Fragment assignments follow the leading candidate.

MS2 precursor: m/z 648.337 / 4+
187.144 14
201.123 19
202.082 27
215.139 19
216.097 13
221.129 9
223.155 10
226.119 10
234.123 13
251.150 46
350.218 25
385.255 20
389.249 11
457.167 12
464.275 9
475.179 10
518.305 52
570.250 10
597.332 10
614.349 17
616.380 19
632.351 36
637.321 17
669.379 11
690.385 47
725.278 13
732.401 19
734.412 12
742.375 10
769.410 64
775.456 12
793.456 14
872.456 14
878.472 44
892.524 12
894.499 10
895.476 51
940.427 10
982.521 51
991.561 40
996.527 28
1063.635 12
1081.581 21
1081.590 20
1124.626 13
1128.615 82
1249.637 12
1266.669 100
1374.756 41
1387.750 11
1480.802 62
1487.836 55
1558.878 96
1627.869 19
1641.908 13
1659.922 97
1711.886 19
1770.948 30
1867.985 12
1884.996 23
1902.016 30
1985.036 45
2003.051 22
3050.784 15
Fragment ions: y14 = 1659.922, y13 = 1558.878, y9 = 1128.615, y12 = 1487.836, internal-HL = 251.150, y17-H2O = 1985.036, y7 = 878.472, y11 = 1374.756, y8 = 991.561, y15-NH3 = 1770.948, y16 = 1902.016, b2 = 202.082, internal-VHL = 350.218, y16-NH3 = 1884.996, y17 = 2003.051, internal-TL = 215.139, y5 = 616.380, y10++ = 614.349, internal-TL-CO = 187.144, y14-H2O = 1641.908, internal-TN = 216.097, b5-H2O = 457.167, y3 = 389.249, internal-HL-CO = 223.155, y15++ = 894.499, b6-H2O = 570.250, b5 = 475.179
Sequences that fit:
  NSDGTLTNQTALFVHLFDNLNKK (high, 99%)
Modifications: none; From protein: Nocturnin (NEMVEDRAFT_v1g246401, A7SNM0); Taxon: Nematostella vectensis; Neutral mass: 2589.319 Da; Order not fixed by the main ion series: N1-S2, D3-T5, F17-D18, N19-L20, N21-K23

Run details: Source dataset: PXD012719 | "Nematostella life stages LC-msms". The biological material was derived from Nematostella vectensis. Digest: trypsin. The instrument in this experiment was Q Exactive. Fragments with a clear isotope pattern were recalculated as singly charged ions.